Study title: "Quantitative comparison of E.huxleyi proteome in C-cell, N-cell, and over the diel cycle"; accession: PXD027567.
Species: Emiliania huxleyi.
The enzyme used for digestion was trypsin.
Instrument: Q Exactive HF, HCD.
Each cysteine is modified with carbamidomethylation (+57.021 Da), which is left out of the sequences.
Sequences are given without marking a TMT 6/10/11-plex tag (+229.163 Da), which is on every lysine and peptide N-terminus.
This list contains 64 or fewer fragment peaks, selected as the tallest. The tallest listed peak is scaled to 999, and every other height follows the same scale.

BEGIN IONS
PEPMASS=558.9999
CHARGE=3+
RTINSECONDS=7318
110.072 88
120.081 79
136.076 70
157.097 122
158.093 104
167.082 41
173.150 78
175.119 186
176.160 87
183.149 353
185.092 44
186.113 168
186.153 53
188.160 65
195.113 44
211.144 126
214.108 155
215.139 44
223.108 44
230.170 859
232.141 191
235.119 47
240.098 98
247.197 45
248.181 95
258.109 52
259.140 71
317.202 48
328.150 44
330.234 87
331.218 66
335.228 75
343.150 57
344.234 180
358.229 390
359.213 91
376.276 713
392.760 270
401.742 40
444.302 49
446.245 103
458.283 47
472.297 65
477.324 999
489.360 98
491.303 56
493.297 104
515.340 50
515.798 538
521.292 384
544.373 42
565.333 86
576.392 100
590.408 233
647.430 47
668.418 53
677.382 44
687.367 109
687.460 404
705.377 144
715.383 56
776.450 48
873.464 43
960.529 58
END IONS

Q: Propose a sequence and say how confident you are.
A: QYPSVSPPITK (secure, 99%)

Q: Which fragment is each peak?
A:
376.28 → y(1)
477.32 → y(2)
590.41 → y(3)
687.46 → y(4)
344.23 → y(4)++
392.76 → y(5)++
358.23 → b(1)
521.29 → b(2)
705.38 → b(4)
335.23 → y(4)-H2O++
687.37 → b(4)-H2O
873.46 → b(6)-H2O
330.23 → a(1)
493.30 → a(2)
677.38 → a(4)
157.10 → int(PS-CO)
167.08 → int(PS-H2O)
183.15 → int(PI-CO)
185.09 → int(PS)
195.11 → int(PP)
211.14 → int(PI)
215.14 → int(IT)
136.08 → immonium Y
230.17 → tag ion